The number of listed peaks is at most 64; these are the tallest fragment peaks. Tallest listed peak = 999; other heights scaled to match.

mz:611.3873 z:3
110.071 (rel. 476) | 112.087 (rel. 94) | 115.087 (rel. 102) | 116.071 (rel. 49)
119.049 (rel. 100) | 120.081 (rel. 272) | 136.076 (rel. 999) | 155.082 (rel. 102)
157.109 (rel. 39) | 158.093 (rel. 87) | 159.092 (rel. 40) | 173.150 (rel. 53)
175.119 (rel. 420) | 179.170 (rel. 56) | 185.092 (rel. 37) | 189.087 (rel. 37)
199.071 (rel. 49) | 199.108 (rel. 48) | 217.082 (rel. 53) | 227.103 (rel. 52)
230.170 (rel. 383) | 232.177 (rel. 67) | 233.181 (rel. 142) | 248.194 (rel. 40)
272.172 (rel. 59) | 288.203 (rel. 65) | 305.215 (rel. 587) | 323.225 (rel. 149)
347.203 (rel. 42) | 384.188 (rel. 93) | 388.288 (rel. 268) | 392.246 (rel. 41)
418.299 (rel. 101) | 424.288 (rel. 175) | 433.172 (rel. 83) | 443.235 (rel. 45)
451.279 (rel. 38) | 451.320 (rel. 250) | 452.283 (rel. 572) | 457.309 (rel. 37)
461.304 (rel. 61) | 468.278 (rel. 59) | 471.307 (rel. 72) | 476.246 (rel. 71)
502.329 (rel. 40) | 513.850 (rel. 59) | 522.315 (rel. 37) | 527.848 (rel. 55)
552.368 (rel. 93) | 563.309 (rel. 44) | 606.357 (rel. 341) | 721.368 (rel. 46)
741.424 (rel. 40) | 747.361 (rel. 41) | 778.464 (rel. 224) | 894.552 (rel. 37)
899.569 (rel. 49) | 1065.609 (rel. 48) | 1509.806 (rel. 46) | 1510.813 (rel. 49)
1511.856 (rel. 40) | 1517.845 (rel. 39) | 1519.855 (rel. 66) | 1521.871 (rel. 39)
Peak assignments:
451.32: y1+
552.37: y2+
778.46: y4+
471.31: b3++
527.85: b4++
120.08: imm F
305.22: intact tag
Top candidate: (+304.21)-K(+304.21)GFLPETK(+304.21)
Estimated confidence: 90%
Molecular formula: C67[13C]21H145N13[15N]6O21
Monoisotopic mass: 1831.1389 Da
Error: +0.6 ppm
Bonds covered: 4 of 7
From protein: Myb-binding protein 1A (MYBBP1A, Q9BQG0)

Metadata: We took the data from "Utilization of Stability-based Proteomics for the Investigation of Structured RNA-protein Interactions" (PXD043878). In terms of species, the sample is from Homo sapiens. The peptides come from proteins digested with trypsin. Instrument: Orbitrap Exploris 480; fragmentation: HCD.